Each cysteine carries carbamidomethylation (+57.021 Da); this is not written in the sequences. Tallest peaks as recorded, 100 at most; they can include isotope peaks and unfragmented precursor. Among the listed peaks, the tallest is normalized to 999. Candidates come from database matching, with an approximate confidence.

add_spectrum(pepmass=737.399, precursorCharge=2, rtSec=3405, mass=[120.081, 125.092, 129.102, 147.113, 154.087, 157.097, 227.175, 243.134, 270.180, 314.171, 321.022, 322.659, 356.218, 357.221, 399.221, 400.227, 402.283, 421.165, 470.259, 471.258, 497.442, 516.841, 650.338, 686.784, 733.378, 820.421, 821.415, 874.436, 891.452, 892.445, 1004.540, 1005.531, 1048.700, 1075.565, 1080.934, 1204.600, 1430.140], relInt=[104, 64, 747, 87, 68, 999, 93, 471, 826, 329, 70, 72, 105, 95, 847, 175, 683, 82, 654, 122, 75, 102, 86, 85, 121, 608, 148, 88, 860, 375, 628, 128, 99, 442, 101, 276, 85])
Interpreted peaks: [(147.113, "y1"), (402.283, "y3"), (733.378, "y6"), (820.421, "y7"), (891.452, "y8"), (1004.540, "y9"), (1075.565, "y10"), (1204.600, "y11"), (157.097, "b1"), (270.180, "b2"), (399.221, "b3"), (470.259, "b4"), (874.436, "y8-NH3"), (650.338, "y12-H2O++"), (129.102, "a1"), (243.134, "int LE"), (314.171, "int LEA"), (400.227, "b3 isotope")]
Best candidate: [Carbamyl]-ILEALASSEDVRK, probability 99%
Modifications: carbamylation on the N-terminus
Elemental formula: C62H108N18O23
Monoisotopic mass: 1472.7835 Da
Species: Homo sapiens
Neutral mass: 1472.783 Da

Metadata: Sample from Homo sapiens. Recorded for this sample: material: lung tissue; clinical group: adjacent non-tumor lung; method: label-free LC-MS/MS, Q Exactive, basic reversed-phase fractionation; fraction: bRPLC fraction 10. Digestion of the proteins employed trypsin. The method of fragmentation was HCD.